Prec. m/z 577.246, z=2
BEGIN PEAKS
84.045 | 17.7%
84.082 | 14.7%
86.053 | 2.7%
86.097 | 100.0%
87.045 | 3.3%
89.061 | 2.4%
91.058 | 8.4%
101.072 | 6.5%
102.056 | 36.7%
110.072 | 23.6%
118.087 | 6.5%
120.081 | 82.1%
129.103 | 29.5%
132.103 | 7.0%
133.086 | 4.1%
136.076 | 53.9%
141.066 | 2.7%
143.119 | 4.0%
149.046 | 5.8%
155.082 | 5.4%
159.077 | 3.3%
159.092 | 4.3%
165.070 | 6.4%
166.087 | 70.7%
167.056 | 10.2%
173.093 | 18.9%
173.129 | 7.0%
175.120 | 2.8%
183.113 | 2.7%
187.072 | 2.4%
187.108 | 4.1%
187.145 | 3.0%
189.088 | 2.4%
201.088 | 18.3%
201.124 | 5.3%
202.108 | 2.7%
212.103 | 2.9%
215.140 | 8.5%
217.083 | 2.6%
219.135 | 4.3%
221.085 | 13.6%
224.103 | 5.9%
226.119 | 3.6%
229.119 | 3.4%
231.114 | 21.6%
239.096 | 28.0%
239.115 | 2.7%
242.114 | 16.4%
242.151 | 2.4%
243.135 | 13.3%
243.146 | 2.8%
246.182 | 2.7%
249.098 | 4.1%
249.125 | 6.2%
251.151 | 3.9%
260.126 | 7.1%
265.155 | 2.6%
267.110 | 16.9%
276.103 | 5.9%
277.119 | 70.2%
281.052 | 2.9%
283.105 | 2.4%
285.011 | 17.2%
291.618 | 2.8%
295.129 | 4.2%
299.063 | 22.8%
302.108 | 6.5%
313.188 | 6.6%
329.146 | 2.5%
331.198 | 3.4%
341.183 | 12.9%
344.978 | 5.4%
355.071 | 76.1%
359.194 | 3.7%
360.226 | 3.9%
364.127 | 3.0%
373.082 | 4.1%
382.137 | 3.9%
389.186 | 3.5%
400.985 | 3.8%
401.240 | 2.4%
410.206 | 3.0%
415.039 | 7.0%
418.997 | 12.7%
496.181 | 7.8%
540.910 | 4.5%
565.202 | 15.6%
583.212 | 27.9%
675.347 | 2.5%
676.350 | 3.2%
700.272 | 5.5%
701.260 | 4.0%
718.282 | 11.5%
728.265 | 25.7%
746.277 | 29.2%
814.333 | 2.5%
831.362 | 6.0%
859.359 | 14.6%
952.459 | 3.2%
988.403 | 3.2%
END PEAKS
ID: HEDNSYIEF
Conf.: very high, 99%
Bond coverage: 7 of 8
Species: Homo sapiens
Precursor neutral mass: 1152.477 Da
Residues the ladder does not order: H1-E2
Matched peaks: 86.097 (L/I immonium) | 120.081 (F immonium) | 166.087 (y1) | 277.119 (y2-H2O) | 136.076 (Y immonium) | 102.056 (E immonium) | 746.277 (b6) | 583.212 (b5) | 728.265 (b6-H2O) | 110.072 (H immonium) | 84.045 (E-H2O immonium) | 267.110 (b2) | 565.202 (b5-H2O) | 859.359 (b7) | 243.135 (int IE) | 718.282 (a6) | 215.140 (int IE-CO) | 496.181 (b4) | 831.362 (a7) | 295.129 (y2) | 249.098 (b2-H2O) | 382.137 (b3) | 988.403 (b8) | 364.127 (b3-H2O) | 239.115 (a2) | 283.105 (b5-H2O²⁺)

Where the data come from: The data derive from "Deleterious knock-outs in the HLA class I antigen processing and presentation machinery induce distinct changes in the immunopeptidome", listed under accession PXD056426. The sample analysed here came from Homo sapiens. Sample conditions: strain: HAP1; material: cultured cells; extract: HLA class I immunopeptides (W6/32 immunoprecipitation). The spectra come from peptides that were not subjected to protease digestion. Tandem mass spectra were obtained on Q Exactive HF by means of HCD fragmentation.